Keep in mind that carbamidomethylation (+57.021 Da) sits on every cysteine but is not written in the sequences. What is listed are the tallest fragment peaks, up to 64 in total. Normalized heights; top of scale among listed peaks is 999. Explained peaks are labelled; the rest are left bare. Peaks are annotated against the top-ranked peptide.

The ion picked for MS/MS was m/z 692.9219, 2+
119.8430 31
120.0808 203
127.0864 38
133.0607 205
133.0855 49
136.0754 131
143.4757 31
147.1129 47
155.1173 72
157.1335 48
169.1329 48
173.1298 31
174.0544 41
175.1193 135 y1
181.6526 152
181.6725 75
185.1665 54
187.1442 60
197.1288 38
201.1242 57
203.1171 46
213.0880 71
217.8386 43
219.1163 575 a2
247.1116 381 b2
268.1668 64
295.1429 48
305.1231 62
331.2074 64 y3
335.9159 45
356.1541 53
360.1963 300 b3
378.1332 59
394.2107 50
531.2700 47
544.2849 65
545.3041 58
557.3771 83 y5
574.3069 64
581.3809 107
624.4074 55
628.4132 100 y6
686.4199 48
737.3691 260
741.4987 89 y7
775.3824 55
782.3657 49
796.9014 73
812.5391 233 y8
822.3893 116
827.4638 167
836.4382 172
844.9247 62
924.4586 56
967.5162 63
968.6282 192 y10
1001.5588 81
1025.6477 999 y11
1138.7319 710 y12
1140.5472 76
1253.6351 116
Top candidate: M[+15.9949]VIGGVALALLGVR
Confidence: 0.99
Modifications: oxidation on M1
Formula: C62H113N17O16S
Theoretical neutral mass: 1383.8272 Da
Error: +1.5 ppm
Intensity explained: 51%
Protein: Manganese-exporting P-type ATPase (ctpC, P9WPT5)
Organism: Mycobacterium tuberculosis
Stretches of unproven order: M1-V2, G5-V6, G12-V13

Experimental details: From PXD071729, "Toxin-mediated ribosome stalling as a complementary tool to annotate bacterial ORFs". The sample under study is from Mycobacterium tuberculosis H37Rv. The protease here was trypsin. Spectra were acquired on Orbitrap Eclipse.